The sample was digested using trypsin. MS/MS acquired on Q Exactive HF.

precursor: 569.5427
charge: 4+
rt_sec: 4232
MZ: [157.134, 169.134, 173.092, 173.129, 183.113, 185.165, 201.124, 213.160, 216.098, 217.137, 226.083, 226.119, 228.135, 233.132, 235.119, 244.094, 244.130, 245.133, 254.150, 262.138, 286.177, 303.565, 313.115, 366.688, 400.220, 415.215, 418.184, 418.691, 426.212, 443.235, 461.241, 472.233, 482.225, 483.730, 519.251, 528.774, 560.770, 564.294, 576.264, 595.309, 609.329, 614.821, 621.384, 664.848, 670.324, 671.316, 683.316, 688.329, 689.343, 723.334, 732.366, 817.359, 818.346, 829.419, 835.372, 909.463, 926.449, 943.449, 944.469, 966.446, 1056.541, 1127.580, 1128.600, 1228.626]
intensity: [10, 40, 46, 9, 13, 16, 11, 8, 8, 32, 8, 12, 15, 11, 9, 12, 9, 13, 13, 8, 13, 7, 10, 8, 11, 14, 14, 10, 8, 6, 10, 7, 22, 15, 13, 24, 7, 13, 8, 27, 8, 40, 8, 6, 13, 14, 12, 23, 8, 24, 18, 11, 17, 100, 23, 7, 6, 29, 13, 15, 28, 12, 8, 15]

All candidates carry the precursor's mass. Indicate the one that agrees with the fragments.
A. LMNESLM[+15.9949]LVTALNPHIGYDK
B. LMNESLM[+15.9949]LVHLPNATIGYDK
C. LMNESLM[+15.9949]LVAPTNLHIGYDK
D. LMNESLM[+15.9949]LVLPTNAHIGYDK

Option A. Counting the matched b and y ions gives 19 for A, 9 for B, 11 for C and 11 for D.

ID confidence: 99%
Identified fragments: [(173.092, "internal-TA"), (173.129, "internal-SL-CO"), (183.113, "internal-SL-H2O"), (185.165, "internal-LV-CO"), (201.124, "internal-SL"), (213.160, "internal-LV"), (216.098, "internal-NE-CO"), (217.137, "a2"), (226.083, "internal-NE-H2O"), (228.135, "internal-LN"), (235.119, "internal-PH"), (244.094, "internal-NE"), (244.130, "y2-H2O"), (245.133, "b2"), (262.138, "y2"), (286.177, "internal-TAL"), (366.688, "y6^2"), (400.220, "internal-TALN"), (415.215, "y7^2"), (443.235, "y12^3"), (461.241, "internal-SLM[+15.9949]L"), (472.233, "y8^2"), (482.225, "y4"), (528.774, "y9^2"), (564.294, "y10^2"), (595.309, "y5"), (614.821, "y11^2"), (670.324, "b6-H2O"), (671.316, "b6-NH3"), (683.316, "internal-PHIGYD"), (688.329, "b6"), (732.366, "y6"), (817.359, "b7-H2O"), (818.346, "b7-NH3"), (829.419, "y7"), (835.372, "b7"), (926.449, "y8-NH3"), (943.449, "y8"), (1056.541, "y9"), (1127.580, "y10"), (1228.626, "y11")]